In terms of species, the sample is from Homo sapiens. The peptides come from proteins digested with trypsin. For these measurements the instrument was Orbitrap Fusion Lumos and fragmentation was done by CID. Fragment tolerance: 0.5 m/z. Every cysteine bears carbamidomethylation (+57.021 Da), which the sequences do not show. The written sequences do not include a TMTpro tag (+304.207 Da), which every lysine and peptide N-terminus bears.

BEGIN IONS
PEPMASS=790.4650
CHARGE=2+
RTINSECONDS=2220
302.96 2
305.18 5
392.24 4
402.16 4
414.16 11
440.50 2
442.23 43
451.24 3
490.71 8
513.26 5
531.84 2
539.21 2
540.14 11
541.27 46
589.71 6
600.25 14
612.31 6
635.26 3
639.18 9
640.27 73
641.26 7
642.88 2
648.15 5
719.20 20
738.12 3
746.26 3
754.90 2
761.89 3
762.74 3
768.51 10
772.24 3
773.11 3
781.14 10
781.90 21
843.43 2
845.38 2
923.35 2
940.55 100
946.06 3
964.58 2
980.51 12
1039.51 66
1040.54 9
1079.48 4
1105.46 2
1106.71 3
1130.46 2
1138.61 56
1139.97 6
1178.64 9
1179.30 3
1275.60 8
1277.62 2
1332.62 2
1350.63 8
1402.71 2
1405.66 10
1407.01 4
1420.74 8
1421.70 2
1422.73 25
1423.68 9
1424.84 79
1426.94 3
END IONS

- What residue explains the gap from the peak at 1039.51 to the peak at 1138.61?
  The peaks are 99.10 apart, matching valine (V) with residue mass 99.07.

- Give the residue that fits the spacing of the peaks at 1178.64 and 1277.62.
  The spacing of 98.98 matches valine (V), whose residue mass is 99.07.

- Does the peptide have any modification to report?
  Modifications to report: none.

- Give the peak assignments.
  402.16 is y3, 414.16 is a1, 442.23 is b1, 490.71 is b6^2, 513.26 is a2, 541.27 is b2, 600.25 is y5, 612.31 is a3, 640.27 is b3, 641.26 is b3 M+1, 781.14 is parent-H2O^2, 843.43 is y7, 923.35 is y8-NH3, 940.55 is y8, 980.51 is b6, 1039.51 is y9, 1040.54 is y9 M+1, 1079.48 is b7, 1138.61 is y10, 1178.64 is b8, 1277.62 is b9, 1405.66 is b10

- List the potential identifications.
  * HVVPNEVVVQR (confidence 0.99)

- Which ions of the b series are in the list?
  b1, b2, b3, b6, b7, b8, b9 and b10.